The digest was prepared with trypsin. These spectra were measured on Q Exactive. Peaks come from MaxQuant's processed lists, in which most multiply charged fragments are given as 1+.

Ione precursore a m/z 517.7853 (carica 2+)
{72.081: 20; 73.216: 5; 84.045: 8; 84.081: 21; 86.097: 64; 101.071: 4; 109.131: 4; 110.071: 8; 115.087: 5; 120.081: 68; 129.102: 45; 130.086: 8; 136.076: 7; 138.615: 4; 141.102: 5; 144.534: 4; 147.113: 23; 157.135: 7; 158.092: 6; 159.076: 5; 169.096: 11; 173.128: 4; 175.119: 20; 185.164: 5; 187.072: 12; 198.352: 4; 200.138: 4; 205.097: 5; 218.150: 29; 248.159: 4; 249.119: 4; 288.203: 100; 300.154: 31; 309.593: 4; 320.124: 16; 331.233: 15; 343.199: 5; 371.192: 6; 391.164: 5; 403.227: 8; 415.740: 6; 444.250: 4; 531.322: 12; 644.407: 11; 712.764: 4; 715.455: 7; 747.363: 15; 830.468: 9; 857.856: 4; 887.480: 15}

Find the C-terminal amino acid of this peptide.
It is arginine (R).

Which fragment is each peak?
y_1 +R at 175.119 | y_2 +I at 288.203 | y_3 +D at 403.227 | y_4 +K at 531.322 | y_5 +L at 644.407 | y_6 +A at 715.455 | y_7 +D at 830.468 | y_7^2+ at 415.740 | y_8 +G at 887.480 | y_8^2+ at 444.250 | b_2 +FG at 205.097 | b_3 +D at 320.124 | b_4 +A at 391.164 | b_7 +LKD at 747.363 | y_1-NH3 at 158.092 | int DA-CO at 159.076 | int DA at 187.072 | int DAL at 300.154 | imm K-NH3 at 84.081 | imm L/I at 86.097 | imm F at 120.081

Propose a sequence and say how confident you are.
FGDALKDIR 99%

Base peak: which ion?
At m/z 288.203 the ion is y_2, which denotes the last 2 residues (IR), charge 1+.

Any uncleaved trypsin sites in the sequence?
Yes: after K6 (1 in all).